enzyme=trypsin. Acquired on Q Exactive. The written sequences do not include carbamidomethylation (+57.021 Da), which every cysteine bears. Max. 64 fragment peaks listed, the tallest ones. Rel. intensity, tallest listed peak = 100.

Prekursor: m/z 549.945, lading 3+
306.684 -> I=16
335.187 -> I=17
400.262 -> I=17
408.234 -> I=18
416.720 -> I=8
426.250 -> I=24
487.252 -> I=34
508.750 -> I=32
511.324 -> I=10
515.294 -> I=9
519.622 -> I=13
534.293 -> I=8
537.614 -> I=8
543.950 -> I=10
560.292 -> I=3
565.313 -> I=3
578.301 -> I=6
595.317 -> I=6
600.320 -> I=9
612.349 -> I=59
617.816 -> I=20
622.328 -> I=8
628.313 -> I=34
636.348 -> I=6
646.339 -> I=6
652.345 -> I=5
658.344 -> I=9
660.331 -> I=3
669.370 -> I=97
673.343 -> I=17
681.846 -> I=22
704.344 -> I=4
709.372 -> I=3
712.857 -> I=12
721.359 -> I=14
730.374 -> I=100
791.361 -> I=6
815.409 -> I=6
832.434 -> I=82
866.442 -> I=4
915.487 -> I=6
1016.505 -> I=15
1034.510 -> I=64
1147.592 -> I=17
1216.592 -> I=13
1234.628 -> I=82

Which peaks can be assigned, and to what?
- 515.294: y4+
- 612.349: y5+ +P
- 669.370: y6+ +G
- 335.187: y6++
- 832.434: y7+ +Y
- 416.720: y7++
- 1034.510: y8+ +W[+15.9949]
- 1147.592: y9+ +I
- 1234.628: y10+ +S
- 617.816: y10++
- 681.846: y11++ +Q
- 730.374: y12++ +P
- 487.252: y12+++
- 595.317: y5-NH3+
- 652.345: y6-NH3+
- 815.409: y7-NH3+
- 1016.505: y8-H2O+
- 508.750: y8-H2O++
- 721.359: y12-H2O++
- 628.313: PQSIW[+15.9949] internal

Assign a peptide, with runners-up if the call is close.
STPQSIW[+15.9949]YGPDRPK
Match probability: 0.90
Alternative assignments: -